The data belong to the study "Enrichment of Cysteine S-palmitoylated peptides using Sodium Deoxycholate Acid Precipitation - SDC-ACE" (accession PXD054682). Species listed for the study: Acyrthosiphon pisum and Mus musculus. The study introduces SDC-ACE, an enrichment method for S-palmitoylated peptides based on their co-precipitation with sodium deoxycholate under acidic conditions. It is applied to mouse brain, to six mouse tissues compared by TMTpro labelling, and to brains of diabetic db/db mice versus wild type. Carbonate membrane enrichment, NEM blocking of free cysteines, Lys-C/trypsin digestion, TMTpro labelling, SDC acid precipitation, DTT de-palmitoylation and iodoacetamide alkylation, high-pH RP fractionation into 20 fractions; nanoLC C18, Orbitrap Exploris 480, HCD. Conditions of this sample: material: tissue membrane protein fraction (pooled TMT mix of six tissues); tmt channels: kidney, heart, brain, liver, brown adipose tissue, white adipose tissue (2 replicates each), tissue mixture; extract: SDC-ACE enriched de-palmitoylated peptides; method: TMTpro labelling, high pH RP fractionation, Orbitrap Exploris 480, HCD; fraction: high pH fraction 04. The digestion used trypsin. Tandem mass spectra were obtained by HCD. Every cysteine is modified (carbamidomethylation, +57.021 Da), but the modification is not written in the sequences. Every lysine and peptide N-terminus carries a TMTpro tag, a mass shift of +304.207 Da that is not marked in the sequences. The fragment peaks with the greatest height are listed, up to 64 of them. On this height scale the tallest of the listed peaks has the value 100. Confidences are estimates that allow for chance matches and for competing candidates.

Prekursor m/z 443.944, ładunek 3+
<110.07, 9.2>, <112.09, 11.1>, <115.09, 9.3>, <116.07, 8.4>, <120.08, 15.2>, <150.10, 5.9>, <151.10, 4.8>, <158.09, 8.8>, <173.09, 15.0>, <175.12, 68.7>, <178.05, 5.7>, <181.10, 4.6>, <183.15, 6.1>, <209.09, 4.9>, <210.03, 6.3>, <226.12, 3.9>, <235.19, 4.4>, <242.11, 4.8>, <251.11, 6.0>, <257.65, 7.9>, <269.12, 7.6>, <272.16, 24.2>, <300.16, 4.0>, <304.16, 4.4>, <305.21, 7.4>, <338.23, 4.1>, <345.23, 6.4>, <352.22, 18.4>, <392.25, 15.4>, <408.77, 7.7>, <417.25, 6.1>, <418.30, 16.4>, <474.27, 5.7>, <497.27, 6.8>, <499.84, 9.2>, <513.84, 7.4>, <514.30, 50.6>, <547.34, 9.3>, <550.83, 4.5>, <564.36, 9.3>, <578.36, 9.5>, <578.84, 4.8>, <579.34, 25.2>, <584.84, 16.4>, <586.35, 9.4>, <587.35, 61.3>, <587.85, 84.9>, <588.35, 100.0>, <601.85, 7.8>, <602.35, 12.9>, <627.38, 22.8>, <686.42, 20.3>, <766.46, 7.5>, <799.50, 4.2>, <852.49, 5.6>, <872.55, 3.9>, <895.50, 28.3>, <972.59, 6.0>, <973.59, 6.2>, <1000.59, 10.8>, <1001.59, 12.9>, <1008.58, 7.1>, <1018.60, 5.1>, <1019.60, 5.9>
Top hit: IERLPLER (near certain, 99%)
PTMs: only the fixed ones
Theoretical neutral mass: 1328.8101 Da
Intensity explained: 37%
Backbone bonds with an ion: 7 of 7
Protein: Nidogen-1 (Nid1, P10493)
Precursor neutral mass: 1328.810 Da
Residues whose order the peaks leave open: none
Assigned peaks:
y1	175.12
y2	304.16
y3	417.25
y4	514.30
y4++	257.65
y5	627.38
y6++	392.25
b1	418.30
b2	547.34
b3++	352.22
b4++	408.77
b6++	513.84
b7++	578.36
y1-NH3	158.09
y4-NH3	497.27
y6-NH3	766.46
y7-NH3	895.50
b3-NH3	686.42
b4-NH3	799.50
R-NH3 immonium	112.09
tag ion	305.21